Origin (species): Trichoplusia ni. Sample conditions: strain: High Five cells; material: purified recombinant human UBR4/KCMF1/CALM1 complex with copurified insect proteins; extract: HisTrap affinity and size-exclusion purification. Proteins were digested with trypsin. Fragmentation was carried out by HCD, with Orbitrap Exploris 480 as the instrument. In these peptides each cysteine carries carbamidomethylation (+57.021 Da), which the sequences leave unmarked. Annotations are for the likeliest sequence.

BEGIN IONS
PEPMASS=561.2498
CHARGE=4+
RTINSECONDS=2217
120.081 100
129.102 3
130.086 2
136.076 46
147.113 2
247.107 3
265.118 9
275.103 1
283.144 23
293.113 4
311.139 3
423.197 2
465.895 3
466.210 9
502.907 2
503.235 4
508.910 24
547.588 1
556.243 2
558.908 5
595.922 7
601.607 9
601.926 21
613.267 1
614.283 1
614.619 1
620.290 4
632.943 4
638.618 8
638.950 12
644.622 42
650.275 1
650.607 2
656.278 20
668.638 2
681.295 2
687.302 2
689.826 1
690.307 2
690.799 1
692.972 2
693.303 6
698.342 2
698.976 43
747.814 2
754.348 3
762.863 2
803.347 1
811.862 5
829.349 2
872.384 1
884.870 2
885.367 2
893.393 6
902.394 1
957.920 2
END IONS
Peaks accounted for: 147.11 -> y1 +K | 620.29 -> y9^2+ | 698.34 -> y10^2+ +R | 465.90 -> y10^3+ | 762.86 -> y11^2+ +E | 508.91 -> y11^3+ | 601.61 -> y13^3+ +YD | 644.62 -> y14^3+ +E | 698.98 -> y15^3+ +Y | 311.14 -> b2 +FY | 902.39 -> b13^2+ | 601.93 -> b13^3+ | 656.28 -> b14^3+ +Y | 129.10 -> y1-H2O | 130.09 -> y1-NH3 | 689.83 -> y10-NH3^2+ | 754.35 -> y11-NH3^2+ | 811.86 -> y12-NH3^2+ | 957.92 -> y14-NH3^2+ | 283.14 -> a2 | 265.12 -> int. YE-CO | 275.10 -> int. YE-H2O | 293.11 -> int. YE | 120.08 -> imm(F) | 136.08 -> imm(Y)
Peptide: FYEYDERPACRRCYEK
Confidence: high, 99%
Modified residues: only the fixed ones | Cleavages seen: 9 of 15 | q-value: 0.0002 | Species: Trichoplusia ni | Observed mass: 2240.970 Da | Residues whose order the peaks leave open: Y4-D5, P8-C13